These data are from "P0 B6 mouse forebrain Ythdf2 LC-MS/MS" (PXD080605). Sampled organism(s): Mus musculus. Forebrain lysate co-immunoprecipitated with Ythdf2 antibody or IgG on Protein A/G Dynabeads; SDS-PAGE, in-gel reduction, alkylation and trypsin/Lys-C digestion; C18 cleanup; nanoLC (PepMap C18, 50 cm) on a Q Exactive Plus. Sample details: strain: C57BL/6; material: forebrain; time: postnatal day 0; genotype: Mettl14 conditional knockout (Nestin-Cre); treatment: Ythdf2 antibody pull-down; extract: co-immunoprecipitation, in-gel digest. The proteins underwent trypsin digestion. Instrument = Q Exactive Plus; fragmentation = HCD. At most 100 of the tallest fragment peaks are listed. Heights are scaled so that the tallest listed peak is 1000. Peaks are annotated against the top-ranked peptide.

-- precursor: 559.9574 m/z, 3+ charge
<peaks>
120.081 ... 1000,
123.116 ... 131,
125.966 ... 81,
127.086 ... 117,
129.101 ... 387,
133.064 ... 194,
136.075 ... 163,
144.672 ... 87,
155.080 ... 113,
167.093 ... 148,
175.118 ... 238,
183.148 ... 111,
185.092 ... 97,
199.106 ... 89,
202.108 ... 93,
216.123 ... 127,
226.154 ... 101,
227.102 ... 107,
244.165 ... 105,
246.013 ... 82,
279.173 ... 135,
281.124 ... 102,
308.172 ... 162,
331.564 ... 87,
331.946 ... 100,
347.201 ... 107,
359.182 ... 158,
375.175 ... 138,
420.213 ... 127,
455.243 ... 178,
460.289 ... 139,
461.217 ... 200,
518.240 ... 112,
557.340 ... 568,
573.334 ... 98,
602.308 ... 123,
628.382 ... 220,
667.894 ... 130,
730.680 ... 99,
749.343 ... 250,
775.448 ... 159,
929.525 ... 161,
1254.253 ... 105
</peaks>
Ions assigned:
| m/z | ion |
|---|---|
| 175.118 | y1 |
| 347.201 | y3 |
| 460.289 | y4 |
| 557.340 | y5 |
| 279.173 | y5++ |
| 628.382 | y6 |
| 775.448 | y7 |
| 929.525 | y9 |
| 308.172 | b2 |
| 455.243 | b3 |
| 602.308 | b4 |
| 749.343 | b5 |
| 375.175 | b5++ |
| 127.086 | int(PG-CO) |
| 155.080 | int(PG) |
| 120.081 | F immonium |
Putative peptide: [Carbamidomethyl]-LHFFM[Oxidation]PGFAPLTAR
Certainty: toss-up, 55%
Next best: LH[Carbamidomethyl]FFM[Oxidation]PGFAPLTAR, long shot, 20%; something else, long shot, 25%
Measured neutral mass: 1676.850 Da